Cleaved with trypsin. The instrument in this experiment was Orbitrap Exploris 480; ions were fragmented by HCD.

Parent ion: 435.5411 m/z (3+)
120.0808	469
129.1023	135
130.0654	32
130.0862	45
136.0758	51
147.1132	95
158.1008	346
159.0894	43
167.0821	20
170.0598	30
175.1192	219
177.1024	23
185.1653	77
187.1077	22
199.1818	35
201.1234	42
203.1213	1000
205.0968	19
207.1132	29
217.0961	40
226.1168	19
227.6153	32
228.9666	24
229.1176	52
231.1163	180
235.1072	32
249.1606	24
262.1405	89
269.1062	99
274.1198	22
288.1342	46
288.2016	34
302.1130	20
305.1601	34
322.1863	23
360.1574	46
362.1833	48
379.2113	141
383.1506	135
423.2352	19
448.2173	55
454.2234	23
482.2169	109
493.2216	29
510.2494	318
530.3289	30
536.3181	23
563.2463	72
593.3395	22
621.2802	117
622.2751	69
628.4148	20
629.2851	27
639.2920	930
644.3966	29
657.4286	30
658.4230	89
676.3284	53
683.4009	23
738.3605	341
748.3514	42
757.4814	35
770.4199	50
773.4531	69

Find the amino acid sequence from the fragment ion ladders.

A precursor at m/z 435.5411 with charge 3+ means a neutral mass of 1303.601 Da.

y series from the C-terminal end, starting value H2O + H+ (19.018):
y1 147.1132: +128.0954 = K
y2 262.1405: +115.0273 = D
y3 448.2173: +186.0768 = W
y4 563.2463: +115.0290 = D
y5 676.3284: +113.0821 = L/I
Delta (MH+ - last y): 628.28 = unidentified residues

b ions, from the N-terminus, starting at a proton (1.007):
b2 269.1062: +268.0989 = a mass that would fit H + M
b3 383.1506: +114.0444 = N
b4 482.2169: +99.0663 = V
b5 629.2851: +147.0682 = F

What the steps support is <gap 268.0989>NVFLDWDK; they leave the rest open. Read L as L or I.

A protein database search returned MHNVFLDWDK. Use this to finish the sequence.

MH accounts for the 268.0989 gap (calc. 268.099).
Whole peptide: calculated 1303.602 Da, measured 1303.601.

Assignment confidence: 99%
Labelled peaks: y1 at 147.1132 | y2 at 262.1405 | y3 at 448.2173 | y4 at 563.2463 | y5 at 676.3284 | b2 at 269.1062 | b3 at 383.1506 | b4 at 482.2169 | b5 at 629.2851 | y1-H2O at 129.1023 | y1-NH3 at 130.0862 | y8-NH3++ at 510.2494 | a4 at 454.2234 | Imm-F at 120.0808 | Imm-W at 159.0894